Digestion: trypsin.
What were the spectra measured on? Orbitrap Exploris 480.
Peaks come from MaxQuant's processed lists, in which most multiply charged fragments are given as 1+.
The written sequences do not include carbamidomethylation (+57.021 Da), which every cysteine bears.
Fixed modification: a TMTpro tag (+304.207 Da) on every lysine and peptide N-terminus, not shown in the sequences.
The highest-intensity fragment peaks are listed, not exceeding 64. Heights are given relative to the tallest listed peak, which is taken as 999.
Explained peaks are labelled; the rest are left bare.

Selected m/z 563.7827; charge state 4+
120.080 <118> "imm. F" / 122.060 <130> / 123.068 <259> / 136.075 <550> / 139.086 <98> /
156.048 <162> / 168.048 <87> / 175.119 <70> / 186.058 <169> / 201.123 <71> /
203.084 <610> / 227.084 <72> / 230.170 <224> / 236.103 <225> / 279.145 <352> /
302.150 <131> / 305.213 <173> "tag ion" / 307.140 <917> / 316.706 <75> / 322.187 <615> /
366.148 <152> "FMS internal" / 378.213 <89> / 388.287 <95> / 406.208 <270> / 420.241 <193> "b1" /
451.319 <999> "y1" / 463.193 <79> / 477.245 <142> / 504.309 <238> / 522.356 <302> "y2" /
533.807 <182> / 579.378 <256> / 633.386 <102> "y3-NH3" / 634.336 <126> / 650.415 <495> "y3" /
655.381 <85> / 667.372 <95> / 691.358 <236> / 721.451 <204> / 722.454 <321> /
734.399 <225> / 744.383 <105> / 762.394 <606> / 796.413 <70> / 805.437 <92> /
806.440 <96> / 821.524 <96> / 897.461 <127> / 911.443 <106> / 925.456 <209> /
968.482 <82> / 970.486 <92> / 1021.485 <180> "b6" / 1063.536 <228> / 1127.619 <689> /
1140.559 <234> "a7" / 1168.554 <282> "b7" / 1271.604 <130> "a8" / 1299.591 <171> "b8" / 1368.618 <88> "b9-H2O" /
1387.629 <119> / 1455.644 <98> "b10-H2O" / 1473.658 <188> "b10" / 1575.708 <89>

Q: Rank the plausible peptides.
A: DTDRDNFMSSEQAK
P(correct): 0.99

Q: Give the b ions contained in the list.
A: b1, b6, b7, b8 and b10.

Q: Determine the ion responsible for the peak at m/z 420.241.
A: The m/z 420.241 peak is b1, meaning the first residue (D), charge 1+.

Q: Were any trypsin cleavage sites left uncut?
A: Cleavage did not occur after R4; the total is 1.

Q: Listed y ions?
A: y1, y2 and y3.